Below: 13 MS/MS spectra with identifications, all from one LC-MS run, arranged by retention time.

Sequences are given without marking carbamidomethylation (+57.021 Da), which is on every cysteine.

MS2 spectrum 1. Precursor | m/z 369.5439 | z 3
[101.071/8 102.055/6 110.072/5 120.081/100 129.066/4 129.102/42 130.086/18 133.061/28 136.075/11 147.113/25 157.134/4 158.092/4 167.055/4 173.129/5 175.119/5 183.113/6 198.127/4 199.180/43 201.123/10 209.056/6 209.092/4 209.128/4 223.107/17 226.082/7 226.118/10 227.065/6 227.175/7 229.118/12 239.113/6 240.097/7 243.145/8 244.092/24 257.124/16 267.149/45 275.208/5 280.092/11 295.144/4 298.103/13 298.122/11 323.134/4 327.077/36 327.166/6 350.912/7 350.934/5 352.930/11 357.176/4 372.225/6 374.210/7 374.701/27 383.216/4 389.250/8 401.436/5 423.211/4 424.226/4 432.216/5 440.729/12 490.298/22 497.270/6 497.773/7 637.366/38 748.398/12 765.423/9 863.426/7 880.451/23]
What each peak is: [(101.07, "imm. Q"), (120.08, "imm. F"), (129.10, "y1-18"), (130.09, "y1-17"), (147.11, "y1"), (199.18, "a2"), (201.12, "internal ID-28"), (227.18, "b2"), (229.12, "internal ID"), (243.15, "internal NK"), (244.09, "internal DQ"), (275.21, "y2"), (357.18, "internal IDQ"), (372.23, "y3-17"), (374.21, "y6-18^2"), (374.70, "y6-17^2"), (383.22, "y6^2"), (389.25, "y3"), (432.22, "y7-17^2"), (440.73, "y7^2"), (490.30, "y4"), (497.27, "y8^2"), (497.77, "y8^2 iso1"), (637.37, "y5"), (748.40, "y6-17"), (765.42, "y6"), (863.43, "y7-17"), (880.45, "y7")]
Putative peptide: LIDQFTNKK
Confidence in the match: 0.99
PTMs: none
Intensity explained: 60%

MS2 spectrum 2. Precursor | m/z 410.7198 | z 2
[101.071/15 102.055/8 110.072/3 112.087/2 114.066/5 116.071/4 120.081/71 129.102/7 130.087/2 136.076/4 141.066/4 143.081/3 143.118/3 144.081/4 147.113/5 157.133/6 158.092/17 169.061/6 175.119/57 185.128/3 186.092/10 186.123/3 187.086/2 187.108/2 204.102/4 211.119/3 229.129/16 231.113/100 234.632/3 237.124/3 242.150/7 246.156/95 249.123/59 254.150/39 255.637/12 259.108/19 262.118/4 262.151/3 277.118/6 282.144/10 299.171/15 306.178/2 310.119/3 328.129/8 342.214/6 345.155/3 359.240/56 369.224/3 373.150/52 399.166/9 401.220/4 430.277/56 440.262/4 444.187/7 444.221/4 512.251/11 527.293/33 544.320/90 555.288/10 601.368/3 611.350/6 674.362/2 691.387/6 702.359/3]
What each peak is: [(102.06, "a1"), (112.09, "imm. R-17"), (120.08, "imm. F"), (157.13, "internal AL-28"), (158.09, "y1-17"), (175.12, "y1"), (185.13, "internal AL"), (229.13, "y2-17"), (246.16, "y2"), (249.12, "a2"), (259.11, "b2-18"), (262.12, "internal FN"), (277.12, "b2"), (299.17, "internal NAL"), (342.21, "y3-17"), (359.24, "y3"), (373.15, "b3-18"), (430.28, "y4"), (444.19, "b4-18"), (527.29, "y5-17"), (544.32, "y5"), (674.36, "y6-17"), (691.39, "y6")]
Putative peptide: EFNALAR
Confidence in the match: 0.99
PTMs: none
Intensity explained: 67%

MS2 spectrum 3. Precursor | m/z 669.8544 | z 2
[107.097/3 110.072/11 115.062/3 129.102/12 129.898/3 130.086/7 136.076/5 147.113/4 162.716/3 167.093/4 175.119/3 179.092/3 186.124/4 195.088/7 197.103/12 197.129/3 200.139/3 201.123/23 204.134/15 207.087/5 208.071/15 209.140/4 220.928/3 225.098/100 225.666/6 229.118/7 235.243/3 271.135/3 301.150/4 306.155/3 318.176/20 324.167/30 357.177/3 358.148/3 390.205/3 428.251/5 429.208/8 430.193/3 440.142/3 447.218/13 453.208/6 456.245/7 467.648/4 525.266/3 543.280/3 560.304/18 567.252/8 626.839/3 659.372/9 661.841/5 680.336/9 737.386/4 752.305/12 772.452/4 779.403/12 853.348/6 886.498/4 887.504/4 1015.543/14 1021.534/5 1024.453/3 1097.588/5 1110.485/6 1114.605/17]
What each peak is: [(110.07, "imm. H"), (129.10, "y1-18"), (130.09, "y1-17"), (147.11, "y1"), (186.12, "y2-18"), (197.10, "a2"), (201.12, "internal VE-28"), (204.13, "y2"), (207.09, "b2-18"), (225.10, "b2"), (229.12, "internal VE"), (301.15, "y3-17"), (306.16, "b3-18"), (318.18, "y3"), (324.17, "b3"), (357.18, "internal ENI"), (390.21, "b7^2"), (429.21, "y4-18"), (430.19, "y4-17"), (447.22, "y4"), (453.21, "b4"), (456.25, "internal VENI"), (543.28, "y5-17"), (560.30, "y5"), (567.25, "b5"), (659.37, "y6"), (680.34, "b6"), (772.45, "y7"), (779.40, "b7"), (886.50, "y8"), (887.50, "y8 iso1"), (1015.54, "y9"), (1021.53, "b9"), (1097.59, "y10-17"), (1114.61, "y10")]
Putative peptide: SHVENIVIENGK
Confidence in the match: 0.99
PTMs: none
Intensity explained: 76%

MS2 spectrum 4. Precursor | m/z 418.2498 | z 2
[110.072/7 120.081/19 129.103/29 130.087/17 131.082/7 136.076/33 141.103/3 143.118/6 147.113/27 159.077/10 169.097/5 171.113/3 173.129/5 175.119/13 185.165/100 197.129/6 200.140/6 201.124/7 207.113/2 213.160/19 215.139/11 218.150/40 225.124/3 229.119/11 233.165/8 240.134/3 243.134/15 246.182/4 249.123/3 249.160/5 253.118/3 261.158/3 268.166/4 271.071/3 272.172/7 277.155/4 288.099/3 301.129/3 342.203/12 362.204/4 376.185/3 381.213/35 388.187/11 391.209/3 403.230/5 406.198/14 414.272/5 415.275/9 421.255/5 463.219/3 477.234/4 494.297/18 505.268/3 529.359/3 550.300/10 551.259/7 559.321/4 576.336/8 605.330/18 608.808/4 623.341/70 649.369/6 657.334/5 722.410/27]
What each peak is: [(129.10, "y1-18"), (130.09, "y1-17"), (136.08, "imm. Y"), (147.11, "y1"), (185.17, "a2"), (200.14, "y2-18"), (201.12, "y2-17"), (213.16, "b2"), (215.14, "internal EL-28"), (218.15, "y2"), (225.12, "internal EL-18"), (229.12, "internal VE"), (243.13, "internal EL"), (249.16, "internal LY-28"), (277.16, "internal LY"), (342.20, "b3"), (381.21, "y3"), (388.19, "internal ELY-18"), (406.20, "internal ELY"), (477.23, "internal ELYA"), (494.30, "y4"), (505.27, "internal VELY"), (605.33, "y5-18"), (623.34, "y5"), (722.41, "y6")]
Putative peptide: LVELYAK
Confidence in the match: 0.99
PTMs: none
Intensity explained: 72%

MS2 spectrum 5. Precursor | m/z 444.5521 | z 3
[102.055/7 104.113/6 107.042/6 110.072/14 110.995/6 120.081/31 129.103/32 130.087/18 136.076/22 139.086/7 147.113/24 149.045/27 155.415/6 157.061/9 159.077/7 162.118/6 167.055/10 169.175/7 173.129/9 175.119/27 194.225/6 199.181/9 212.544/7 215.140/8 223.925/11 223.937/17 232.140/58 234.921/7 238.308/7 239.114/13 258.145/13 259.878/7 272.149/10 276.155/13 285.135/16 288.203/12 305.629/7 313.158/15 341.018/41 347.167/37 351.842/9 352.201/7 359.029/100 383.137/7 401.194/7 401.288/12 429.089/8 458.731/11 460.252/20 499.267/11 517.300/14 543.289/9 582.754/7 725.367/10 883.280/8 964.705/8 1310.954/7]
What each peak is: [(102.06, "imm. E"), (110.07, "imm. H"), (120.08, "imm. F"), (175.12, "y1"), (215.14, "b2"), (232.14, "y2"), (347.17, "y3"), (352.20, "b3"), (460.25, "y4"), (499.27, "b4"), (543.29, "y5-64"), (725.37, "b6")]
Putative peptide: LTHFPEM(ox)LDGR
Confidence in the match: 0.99
PTMs: oxidation on M7
Intensity explained: 28%

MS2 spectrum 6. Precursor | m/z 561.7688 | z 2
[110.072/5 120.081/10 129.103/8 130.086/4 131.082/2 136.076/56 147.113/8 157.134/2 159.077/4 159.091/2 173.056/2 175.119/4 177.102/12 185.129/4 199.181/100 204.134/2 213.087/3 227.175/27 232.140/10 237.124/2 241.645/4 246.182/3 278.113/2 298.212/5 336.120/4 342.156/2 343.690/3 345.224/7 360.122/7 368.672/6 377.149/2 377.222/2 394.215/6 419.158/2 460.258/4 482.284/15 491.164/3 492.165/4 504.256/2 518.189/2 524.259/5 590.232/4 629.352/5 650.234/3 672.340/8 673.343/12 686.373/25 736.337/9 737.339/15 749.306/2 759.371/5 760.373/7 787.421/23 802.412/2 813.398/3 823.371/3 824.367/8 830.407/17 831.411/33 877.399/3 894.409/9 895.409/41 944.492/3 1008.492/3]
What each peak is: [(110.07, "imm. H"), (120.08, "imm. F"), (136.08, "imm. Y"), (173.06, "b2"), (175.12, "y1"), (232.14, "y2"), (336.12, "b3"), (342.16, "internal GFH"), (343.69, "y6^2"), (345.22, "y3"), (394.22, "y7^2"), (419.16, "b4-18"), (482.28, "y4"), (504.26, "y9^2"), (629.35, "y5"), (686.37, "y6"), (787.42, "y7")]
Putative peptide: DGYTGFHIGR
Confidence in the match: 0.99
PTMs: none
Intensity explained: 30%
Likely co-fragmented peptide: LIASPDMM(ox)VK, 2+, precursor 560.79. Ions: y1 147.11, b2 227.18, y2 246.18, b3 298.21, y4 524.26, y6 736.34, y7 823.37, y8 894.41

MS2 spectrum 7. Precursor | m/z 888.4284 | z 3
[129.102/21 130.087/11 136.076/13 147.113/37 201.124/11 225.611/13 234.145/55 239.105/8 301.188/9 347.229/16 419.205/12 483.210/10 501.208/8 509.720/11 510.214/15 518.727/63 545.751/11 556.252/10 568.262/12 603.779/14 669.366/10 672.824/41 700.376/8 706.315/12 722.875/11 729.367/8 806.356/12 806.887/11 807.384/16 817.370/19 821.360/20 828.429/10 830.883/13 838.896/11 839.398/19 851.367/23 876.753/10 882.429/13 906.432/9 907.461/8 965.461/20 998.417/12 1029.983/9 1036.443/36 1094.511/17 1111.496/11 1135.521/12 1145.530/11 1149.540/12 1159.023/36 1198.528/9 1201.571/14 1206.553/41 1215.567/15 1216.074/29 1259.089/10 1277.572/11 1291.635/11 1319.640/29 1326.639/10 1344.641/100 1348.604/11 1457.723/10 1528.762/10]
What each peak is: [(129.10, "y1-18"), (130.09, "y1-17"), (136.08, "imm. Y"), (147.11, "y1"), (201.12, "internal LS"), (234.15, "y2"), (347.23, "y3"), (483.21, "b10^2"), (509.72, "b11-18^2"), (510.21, "b11-17^2"), (518.73, "b11^2"), (556.25, "b7-17"), (568.26, "b12^2"), (603.78, "b13^2"), (672.82, "y13^2"), (729.37, "y14^2"), (851.37, "b9"), (882.43, "p-18^3"), (965.46, "b21^2"), (1029.98, "b22^2"), (1036.44, "b11"), (1094.51, "b23^2"), (1135.52, "b12"), (1159.02, "b24^2"), (1206.55, "b13"), (1215.57, "b25^2"), (1216.07, "b25^2 iso1"), (1259.09, "b26^2"), (1291.64, "a14"), (1319.64, "b14"), (1326.64, "y13-18"), (1344.64, "y13"), (1457.72, "y14"), (1528.76, "y15")]
Putative peptide: GRGGSTGYDNAVALPAGGRGDEEELSK
Confidence in the match: 0.90
PTMs: none
Intensity explained: 69%

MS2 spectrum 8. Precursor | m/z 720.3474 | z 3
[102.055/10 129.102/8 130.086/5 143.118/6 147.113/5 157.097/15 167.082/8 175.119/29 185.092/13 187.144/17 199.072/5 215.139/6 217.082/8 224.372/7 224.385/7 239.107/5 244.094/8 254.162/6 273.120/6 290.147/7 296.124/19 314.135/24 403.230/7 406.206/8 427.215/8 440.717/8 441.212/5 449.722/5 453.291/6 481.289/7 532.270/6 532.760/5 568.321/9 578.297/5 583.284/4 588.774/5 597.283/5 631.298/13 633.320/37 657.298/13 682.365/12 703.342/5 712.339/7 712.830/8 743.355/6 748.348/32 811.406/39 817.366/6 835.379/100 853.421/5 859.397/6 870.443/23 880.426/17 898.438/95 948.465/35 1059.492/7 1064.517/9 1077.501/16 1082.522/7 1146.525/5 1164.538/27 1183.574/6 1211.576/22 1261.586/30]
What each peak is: [(102.06, "imm. E"), (157.10, "internal SP-28"), (167.08, "internal SP-18"), (175.12, "y1"), (185.09, "internal SP"), (199.07, "internal ES-18"), (217.08, "internal ES"), (244.09, "internal NE"), (254.16, "b2"), (273.12, "y2-17"), (290.15, "y2"), (296.12, "internal ESP-18"), (314.14, "internal ESP"), (403.23, "y3"), (406.21, "b7^2"), (427.22, "internal PSEL"), (440.72, "b8-18^2"), (441.21, "b8-17^2"), (449.72, "b8^2"), (453.29, "a4"), (481.29, "b4"), (532.27, "y4"), (532.76, "b10-18^2"), (568.32, "b5"), (597.28, "b11-18^2"), (631.30, "y11^2"), (633.32, "y5"), (682.37, "b6"), (748.35, "y6"), (811.41, "b7"), (817.37, "y7-18"), (835.38, "y7"), (870.44, "a8"), (880.43, "b8-18"), (898.44, "b8"), (948.47, "y8"), (1059.49, "y9-18"), (1064.52, "b10-18"), (1077.50, "y9"), (1082.52, "b10"), (1146.53, "y10-18"), (1164.54, "y10"), (1183.57, "a11"), (1211.58, "b11"), (1261.59, "y11")]
Putative peptide: RPNISNESPSELSDTELDR
Confidence in the match: 0.99
PTMs: none
Intensity explained: 86%

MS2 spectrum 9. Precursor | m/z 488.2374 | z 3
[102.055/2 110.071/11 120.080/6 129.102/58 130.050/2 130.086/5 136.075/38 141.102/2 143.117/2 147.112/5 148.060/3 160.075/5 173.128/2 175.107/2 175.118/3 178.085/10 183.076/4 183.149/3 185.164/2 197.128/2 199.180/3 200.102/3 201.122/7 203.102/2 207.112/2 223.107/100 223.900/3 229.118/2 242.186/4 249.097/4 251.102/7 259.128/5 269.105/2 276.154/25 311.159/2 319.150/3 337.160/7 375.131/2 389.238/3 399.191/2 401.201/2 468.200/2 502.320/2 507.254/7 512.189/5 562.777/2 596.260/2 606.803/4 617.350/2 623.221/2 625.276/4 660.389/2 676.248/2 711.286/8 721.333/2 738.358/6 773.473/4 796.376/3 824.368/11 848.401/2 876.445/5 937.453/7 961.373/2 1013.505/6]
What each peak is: [(102.06, "imm. E"), (110.07, "imm. H"), (130.05, "y1-18"), (136.08, "imm. Y"), (148.06, "y1"), (200.10, "internal AQ"), (201.12, "internal DL-28"), (223.11, "a2"), (229.12, "internal DL"), (242.19, "internal IK"), (251.10, "b2"), (259.13, "y2-17"), (269.11, "internal HM"), (276.15, "y2"), (337.16, "internal AQH"), (375.13, "internal MQD"), (389.24, "y3"), (468.20, "internal AQHM"), (502.32, "y4"), (507.25, "y8^2"), (512.19, "internal HMQD"), (562.78, "y9-17^2"), (606.80, "y10^2"), (617.35, "y5"), (876.45, "y7"), (961.37, "b8"), (1013.51, "y8")]
Putative peptide: SYAQHMQDLIKE
Confidence in the match: 0.99
PTMs: none
Intensity explained: 58%

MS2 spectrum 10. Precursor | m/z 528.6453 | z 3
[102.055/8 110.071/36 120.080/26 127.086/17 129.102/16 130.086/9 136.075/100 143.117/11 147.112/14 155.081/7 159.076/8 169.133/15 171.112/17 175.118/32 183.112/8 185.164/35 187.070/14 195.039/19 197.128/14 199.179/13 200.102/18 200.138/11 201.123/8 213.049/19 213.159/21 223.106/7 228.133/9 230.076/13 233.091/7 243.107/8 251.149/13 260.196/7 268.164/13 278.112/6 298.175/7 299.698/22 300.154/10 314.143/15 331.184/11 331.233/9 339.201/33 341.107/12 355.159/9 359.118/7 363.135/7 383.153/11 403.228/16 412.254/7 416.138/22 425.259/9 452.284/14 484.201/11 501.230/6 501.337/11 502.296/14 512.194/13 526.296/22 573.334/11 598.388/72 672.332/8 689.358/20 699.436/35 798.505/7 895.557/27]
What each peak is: [(127.09, "internal PG-28"), (129.10, "y1-18"), (130.09, "y1-17"), (136.08, "imm. Y"), (143.12, "internal GL-28"), (147.11, "y1"), (155.08, "internal PG"), (169.13, "internal PV-28"), (171.11, "internal GL"), (183.11, "internal VT-18"), (185.16, "a2"), (197.13, "internal PV"), (200.10, "internal AQ"), (201.12, "internal VT"), (213.16, "b2"), (243.11, "internal QN"), (260.20, "y2"), (268.16, "internal PGL"), (278.11, "internal NY"), (298.18, "internal PVT"), (299.70, "y6^2"), (314.14, "internal AQN"), (331.23, "y3"), (339.20, "internal PGLA"), (412.25, "b4"), (452.28, "internal PGLAI"), (501.34, "y5"), (526.30, "b5"), (598.39, "y6"), (672.33, "b6-17"), (689.36, "b6"), (699.44, "y7"), (798.51, "y8"), (895.56, "y9")]
Putative peptide: VLAQNYPVTPGLAIK
Confidence in the match: 0.99
PTMs: none
Intensity explained: 62%

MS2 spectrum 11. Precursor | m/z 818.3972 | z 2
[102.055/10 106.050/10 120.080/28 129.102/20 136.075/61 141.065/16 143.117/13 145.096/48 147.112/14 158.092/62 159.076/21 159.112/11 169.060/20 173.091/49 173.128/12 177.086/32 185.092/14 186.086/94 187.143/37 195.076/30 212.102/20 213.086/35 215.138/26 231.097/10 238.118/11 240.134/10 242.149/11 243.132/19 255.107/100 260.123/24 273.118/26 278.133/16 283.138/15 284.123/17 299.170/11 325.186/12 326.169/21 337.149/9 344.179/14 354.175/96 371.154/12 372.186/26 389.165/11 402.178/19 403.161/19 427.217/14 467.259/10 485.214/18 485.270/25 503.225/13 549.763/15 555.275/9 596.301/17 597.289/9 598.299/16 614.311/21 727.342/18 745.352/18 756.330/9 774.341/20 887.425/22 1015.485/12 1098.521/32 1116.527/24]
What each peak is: [(102.06, "imm. E"), (106.05, "y1"), (145.10, "internal TA-28"), (158.09, "a2"), (159.08, "y2-18"), (169.06, "b2-17"), (173.09, "internal TA"), (177.09, "y2"), (186.09, "b2"), (187.14, "internal TI-28"), (213.09, "internal ET-18"), (215.14, "internal TI"), (231.10, "internal ET"), (242.15, "internal IQ"), (243.13, "internal LE"), (255.11, "b3-18"), (260.12, "y3-18"), (273.12, "b3"), (278.13, "y3"), (326.17, "internal TIE-18"), (344.18, "internal TIE"), (354.18, "b4-18"), (372.19, "b4"), (389.17, "y4-18"), (402.18, "internal CIQ"), (403.16, "internal LEC"), (467.26, "b5-18"), (485.27, "b5"), (503.23, "internal CIQT"), (596.30, "b6-18"), (597.29, "b6-17"), (614.31, "b6"), (756.33, "b7-18"), (774.34, "b7"), (887.43, "b8"), (1015.49, "b9"), (1098.52, "b10-18"), (1116.53, "b10")]
Putative peptide: NASVLECIQTIETAS
Confidence in the match: 0.99
PTMs: only the fixed ones
Intensity explained: 71%

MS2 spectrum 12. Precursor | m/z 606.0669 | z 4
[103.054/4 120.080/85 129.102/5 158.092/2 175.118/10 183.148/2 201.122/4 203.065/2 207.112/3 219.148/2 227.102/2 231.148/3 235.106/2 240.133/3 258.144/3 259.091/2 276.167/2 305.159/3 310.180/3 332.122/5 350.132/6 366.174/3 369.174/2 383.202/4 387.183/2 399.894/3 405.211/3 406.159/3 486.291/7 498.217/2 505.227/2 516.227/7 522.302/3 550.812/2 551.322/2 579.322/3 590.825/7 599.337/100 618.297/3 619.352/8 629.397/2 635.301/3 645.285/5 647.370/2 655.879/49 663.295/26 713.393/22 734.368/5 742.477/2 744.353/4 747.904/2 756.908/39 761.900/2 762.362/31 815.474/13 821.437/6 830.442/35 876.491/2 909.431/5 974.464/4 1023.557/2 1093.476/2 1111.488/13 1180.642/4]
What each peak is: [(120.08, "imm. F"), (158.09, "y1-17"), (175.12, "y1"), (201.12, "internal SL"), (203.07, "internal SD"), (207.11, "internal FS-28"), (227.10, "internal PE"), (235.11, "internal FS"), (240.13, "b2-18"), (258.14, "b2"), (259.09, "internal EE"), (305.16, "y2-17"), (310.18, "y5^2"), (332.12, "internal FSD-18"), (350.13, "internal FSD"), (369.17, "b3-18"), (383.20, "internal PER"), (387.18, "b3"), (399.89, "y10^3"), (406.16, "internal EEF"), (486.29, "y8^2"), (498.22, "b4-18"), (505.23, "internal EEFV"), (516.23, "b4"), (522.30, "y4"), (550.81, "y9^2"), (579.32, "internal PERPV"), (590.83, "y10-17^2"), (599.34, "y10^2"), (619.35, "y5"), (635.30, "a5"), (645.29, "b5-18"), (647.37, "y11-17^2"), (655.88, "y11^2"), (663.30, "b5"), (713.39, "y12^2"), (734.37, "a6"), (744.35, "b6-18"), (747.90, "y13-18^2"), (756.91, "y13^2"), (762.36, "b6"), (815.47, "y7"), (821.44, "y14-18^2"), (830.44, "y14^2"), (909.43, "b7"), (1093.48, "b9-18"), (1111.49, "b9"), (1180.64, "y10-17")]
Putative peptide: KEEEFVFSDIPERPVPSLFR
Confidence in the match: 0.99
PTMs: none
Intensity explained: 93%

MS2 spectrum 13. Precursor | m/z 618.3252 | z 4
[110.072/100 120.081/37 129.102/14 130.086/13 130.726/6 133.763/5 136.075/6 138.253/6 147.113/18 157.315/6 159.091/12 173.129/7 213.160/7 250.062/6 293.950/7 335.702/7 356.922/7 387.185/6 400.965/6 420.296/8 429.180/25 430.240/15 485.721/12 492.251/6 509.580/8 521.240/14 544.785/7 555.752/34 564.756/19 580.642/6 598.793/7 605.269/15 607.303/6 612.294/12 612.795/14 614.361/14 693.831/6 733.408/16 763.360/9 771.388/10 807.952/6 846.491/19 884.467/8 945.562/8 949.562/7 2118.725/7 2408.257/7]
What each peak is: [(110.07, "imm. H"), (120.08, "imm. F"), (129.10, "y1-18"), (130.09, "y1-17"), (147.11, "y1"), (213.16, "internal VI"), (387.19, "internal DLAS"), (429.18, "b7^2"), (485.72, "b8^2"), (521.24, "b9^2"), (555.75, "b10-18^2"), (564.76, "b10^2"), (605.27, "b5"), (612.29, "b11-18^2"), (612.80, "b11-18^2 iso1"), (733.41, "y7"), (763.36, "b13^2"), (846.49, "y8"), (945.56, "y9")]
Putative peptide: REDGFHDLASLFHVISLGDTIK
Confidence in the match: 0.90
PTMs: none
Intensity explained: 65%

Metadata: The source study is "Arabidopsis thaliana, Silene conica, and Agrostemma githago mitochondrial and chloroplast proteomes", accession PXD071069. The study asks how loss of mitochondrial tRNA and ribosomal protein genes has reshaped the mitochondrial translation machinery, by comparing proteomes of purified mitochondria, purified chloroplasts and total leaf tissue across flowering plants with different mitochondrial gene content. Two biological replicates were taken per species and sample type. This subset holds the Arabidopsis thaliana purified chloroplast replicates. The sample: organism: Arabidopsis thaliana; strain: Col-0; material: purified chloroplasts from rosette leaves; time: about 9 weeks after sowing; medium: potting mix, short day (10 h light); extract: PreOmics iST lysis, S-trap tryptic digest. Peptides were generated by digestion with trypsin. Acquisition: HCD on Q Exactive HF.